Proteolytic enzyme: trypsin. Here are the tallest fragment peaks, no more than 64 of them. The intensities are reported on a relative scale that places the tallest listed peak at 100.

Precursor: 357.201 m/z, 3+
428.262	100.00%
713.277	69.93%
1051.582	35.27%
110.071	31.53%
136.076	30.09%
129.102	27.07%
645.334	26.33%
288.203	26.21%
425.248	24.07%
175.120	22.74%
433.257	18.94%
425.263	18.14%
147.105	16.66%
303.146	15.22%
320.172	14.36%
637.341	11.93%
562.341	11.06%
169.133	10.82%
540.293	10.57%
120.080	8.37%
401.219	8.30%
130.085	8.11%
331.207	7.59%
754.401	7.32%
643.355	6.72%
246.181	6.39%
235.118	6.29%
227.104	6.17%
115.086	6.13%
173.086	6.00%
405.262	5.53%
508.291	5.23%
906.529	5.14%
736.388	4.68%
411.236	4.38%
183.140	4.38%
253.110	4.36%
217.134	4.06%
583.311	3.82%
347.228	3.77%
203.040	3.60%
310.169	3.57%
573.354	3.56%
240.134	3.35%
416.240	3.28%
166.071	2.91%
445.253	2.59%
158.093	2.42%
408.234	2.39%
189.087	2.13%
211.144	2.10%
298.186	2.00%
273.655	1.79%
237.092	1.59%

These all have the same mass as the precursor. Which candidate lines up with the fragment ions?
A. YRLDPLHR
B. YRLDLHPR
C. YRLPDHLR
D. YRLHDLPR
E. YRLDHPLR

C
b and y ions matched: 8 for A, 6 for B, 10 for C, 6 for D and 7 for E.

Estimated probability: 99%
Peak annotations: {"110.071": "H immonium", "136.076": "Y immonium", "645.334": "b5", "288.203": "y2", "175.120": "y1", "433.257": "b3", "425.263": "y3", "303.146": "b2-17", "320.172": "b2", "637.341": "y5", "540.293": "y4", "405.262": "a3", "906.529": "y7", "217.134": "b3(2+)", "310.169": "y5-18(2+)", "445.253": "y7-17(2+)", "158.093": "y1-17", "408.234": "y3-17"}